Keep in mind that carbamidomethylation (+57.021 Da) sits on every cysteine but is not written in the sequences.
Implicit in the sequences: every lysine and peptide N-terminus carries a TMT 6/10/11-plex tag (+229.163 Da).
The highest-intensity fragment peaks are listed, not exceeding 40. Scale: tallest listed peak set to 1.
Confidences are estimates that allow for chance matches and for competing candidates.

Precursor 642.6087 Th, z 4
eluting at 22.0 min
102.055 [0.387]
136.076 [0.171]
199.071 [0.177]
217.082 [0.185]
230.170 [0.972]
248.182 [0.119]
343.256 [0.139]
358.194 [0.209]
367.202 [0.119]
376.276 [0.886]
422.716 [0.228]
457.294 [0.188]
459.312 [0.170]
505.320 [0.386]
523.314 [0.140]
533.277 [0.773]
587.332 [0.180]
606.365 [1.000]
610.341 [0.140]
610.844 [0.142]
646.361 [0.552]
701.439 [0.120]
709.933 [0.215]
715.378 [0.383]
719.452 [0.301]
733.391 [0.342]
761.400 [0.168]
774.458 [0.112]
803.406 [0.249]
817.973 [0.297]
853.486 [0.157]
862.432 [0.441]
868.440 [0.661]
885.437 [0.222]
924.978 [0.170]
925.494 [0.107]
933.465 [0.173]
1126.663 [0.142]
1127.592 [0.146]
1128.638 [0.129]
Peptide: SSELSEASENKDLLTEK
P(correct): 0.99
Could also be: none
Modified residues: only the fixed ones
Share of listed intensity explained: 75%
Bonds covered: 12 of 16
Peak annotations:
- immonium E, 102.06
- internal-SE-H2O, 199.07
- internal-SE, 217.08
- tag ion, 230.17
- y1, 376.28
- y2, 505.32
- b3, 533.28
- internal-NKD, 587.33
- y3, 606.37
- b4, 646.36
- y4-H2O, 701.44
- y8++, 709.93
- b5-H2O, 715.38
- y4, 719.45
- b5, 733.39
- y9++, 774.46
- y10++, 817.97
- y11++, 853.49
- b6, 862.43
- b12++, 868.44
- b13++, 924.98
- b7, 933.47

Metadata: The sample was sourced from Gallus gallus. Sample details: strain: specific-pathogen-free chicken; material: bursa of Fabricius; fraction: 5. Digestion protease: trypsin. MS instrument: Q Exactive Plus | fragmentation: HCD.